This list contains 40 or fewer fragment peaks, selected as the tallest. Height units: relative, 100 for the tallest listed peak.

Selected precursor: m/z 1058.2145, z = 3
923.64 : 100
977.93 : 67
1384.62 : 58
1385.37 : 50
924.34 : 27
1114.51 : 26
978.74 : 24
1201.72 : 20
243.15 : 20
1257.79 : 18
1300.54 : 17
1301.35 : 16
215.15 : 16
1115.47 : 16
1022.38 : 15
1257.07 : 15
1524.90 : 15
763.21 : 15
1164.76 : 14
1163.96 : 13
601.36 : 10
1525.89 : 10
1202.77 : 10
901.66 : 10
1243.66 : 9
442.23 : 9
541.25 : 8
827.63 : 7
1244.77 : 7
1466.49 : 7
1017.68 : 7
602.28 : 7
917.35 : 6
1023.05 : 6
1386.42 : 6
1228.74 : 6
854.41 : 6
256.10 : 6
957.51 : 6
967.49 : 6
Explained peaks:
- y12, 1201.72
- y15, 1524.90
- y15(2+), 763.21
- y16(2+), 827.63
- y18(2+), 957.51
- y19(2+), 1022.38
- y21(2+), 1114.51
- y22(2+), 1163.96
- y24(2+), 1257.07
- y25(2+), 1300.54
- y27(2+), 1384.62
- y27(3+), 923.64
- b2, 243.15
- a2, 215.15
- y17(3+) or y12(2+), 601.36
- y28(3+) or b18-H2O(2+), 977.93
- y12 isotope, 1202.77
- y15 isotope, 1525.89
ID: EIYPASGEVLAEIFEPILPGLKGTADEADK
How sure: fairly high
Theoretical neutral mass: 3171.6227 Da
Species: Ruminiclostridium cellulolyticum
Observed mass: 3171.622 Da

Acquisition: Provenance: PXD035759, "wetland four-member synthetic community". Experimental condition: organism: Ruminiclostridium cellulolyticum + Desulfovibrio vulgaris + Methanospirillum hungatei + Methanosaeta concilii; strain: H10 + Hildenborough + JF-1 + GP6; material: cells (quad-culture cell pellet); medium: modified VM medium with 10 g/L cellulose. Protease for the digest: trypsin. The peptide ions were fragmented by HCD; the mass spectrometer was LTQ Orbitrap Elite. Low-resolution MS/MS; allow 0.5 m/z on fragment masses.